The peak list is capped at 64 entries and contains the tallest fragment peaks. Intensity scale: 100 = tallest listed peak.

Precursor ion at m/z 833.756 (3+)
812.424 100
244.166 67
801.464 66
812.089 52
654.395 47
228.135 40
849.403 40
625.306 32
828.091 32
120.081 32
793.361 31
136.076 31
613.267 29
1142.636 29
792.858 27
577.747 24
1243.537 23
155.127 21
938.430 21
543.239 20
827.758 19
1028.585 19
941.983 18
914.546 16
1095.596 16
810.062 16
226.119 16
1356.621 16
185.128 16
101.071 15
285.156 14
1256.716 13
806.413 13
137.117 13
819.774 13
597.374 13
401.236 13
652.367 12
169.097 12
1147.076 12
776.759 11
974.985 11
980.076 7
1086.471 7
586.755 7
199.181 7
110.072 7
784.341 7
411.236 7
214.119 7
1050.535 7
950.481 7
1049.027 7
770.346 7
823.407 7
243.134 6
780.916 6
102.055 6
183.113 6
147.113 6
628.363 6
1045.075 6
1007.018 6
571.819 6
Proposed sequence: QTQQRPTDMSALNNLFGPQKPK
Chance of being right: 0.90
Modified residues: none; Explained intensity: 37%; Bond coverage: 9 of 21; Protein's organism: Homo sapiens; Order taken from the database: Q1-A11, P18-K20
Labelled peaks: 101.071 [a1], 120.081 [immonium F], 147.113 [y1], 244.166 [y2], 401.236 [y7++], 411.236 [internal GPQK], 571.819 [y10++], 597.374 [y5], 625.306 [b5-NH3], 628.363 [y11++], 654.395 [y6], 801.464 [y7], 823.407 [b7-NH3], 827.758 [precursor-H2O+++], 828.091 [precursor-NH3+++], 914.546 [y8], 938.430 [b8-NH3], 1028.585 [y9], 1142.636 [y10]

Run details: Source organism: Homo sapiens. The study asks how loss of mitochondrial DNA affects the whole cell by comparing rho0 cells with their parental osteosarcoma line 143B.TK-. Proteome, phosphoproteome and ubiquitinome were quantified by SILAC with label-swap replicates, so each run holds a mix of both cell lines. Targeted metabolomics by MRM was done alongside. The sample: material: cells; strain: 143B.TK- and its rho0 derivative (mixed); method: SILAC labelling, Q Exactive; silac mix: rho0 cells versus parental 143B.TK- cells. Digested with trypsin. How were the ions fragmented? By HCD.